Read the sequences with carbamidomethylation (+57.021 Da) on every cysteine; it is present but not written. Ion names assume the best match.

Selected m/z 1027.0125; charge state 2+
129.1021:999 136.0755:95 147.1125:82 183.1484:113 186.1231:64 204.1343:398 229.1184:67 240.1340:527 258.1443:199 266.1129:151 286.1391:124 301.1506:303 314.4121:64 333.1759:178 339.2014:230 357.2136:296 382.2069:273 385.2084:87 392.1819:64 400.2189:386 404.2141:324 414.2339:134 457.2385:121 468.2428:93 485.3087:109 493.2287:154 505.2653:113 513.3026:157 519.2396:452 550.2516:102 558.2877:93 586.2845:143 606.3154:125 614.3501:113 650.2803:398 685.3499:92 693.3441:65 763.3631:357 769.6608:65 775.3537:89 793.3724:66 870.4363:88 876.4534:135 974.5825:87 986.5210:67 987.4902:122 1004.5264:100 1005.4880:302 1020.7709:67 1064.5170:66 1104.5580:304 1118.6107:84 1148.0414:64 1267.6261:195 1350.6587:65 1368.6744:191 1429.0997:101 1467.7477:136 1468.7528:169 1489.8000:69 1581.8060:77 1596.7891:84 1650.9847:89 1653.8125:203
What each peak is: y1-H2O = 129.1021 | Imm-Y = 136.0755 | y1 = 147.1125 | y2-H2O = 186.1231 | y2 = 204.1343 | int(EV) = 229.1184 | int(VGE) = 286.1391 | b2 = 301.1506 | y3 = 333.1759 | b3-H2O = 382.2069 | int(VGEV) = 385.2084 | int(YVE) = 392.1819 | b3 = 400.2189 | y4 = 404.2141 | int(KVGE) = 414.2339 | b4 = 457.2385 | int(EVTY) = 493.2287 | int(YVEL) = 505.2653 | y5 = 519.2396 | a5 = 558.2877 | b5 = 586.2845 | y6 = 650.2803 | b6 = 685.3499 | y7 = 763.3631 | y8 = 876.4534 | y9-H2O = 987.4902 | y9 = 1005.4880 | y10 = 1104.5580 | y11 = 1267.6261 | y12-H2O = 1350.6587 | y12 = 1368.6744 | y13 = 1467.7477 | y13 isotope = 1468.7528 | y14 = 1596.7891 | y15 = 1653.8125
Rank 1: [Carbamyl]-EKVGEVTYVELLMDAEGK, almost certain, 98%
PTMs: carbamylation on the N-terminus | Mass error: +0.9 ppm | Explained intensity: 68% | Protein: Heterogeneous nuclear ribonucleoprotein M (HNRNPM, P52272) | Residues: 93-110

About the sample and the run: The sample was sourced from Homo sapiens. Proteins were subjected to digestion with trypsin. Tandem mass spectra were obtained by HCD.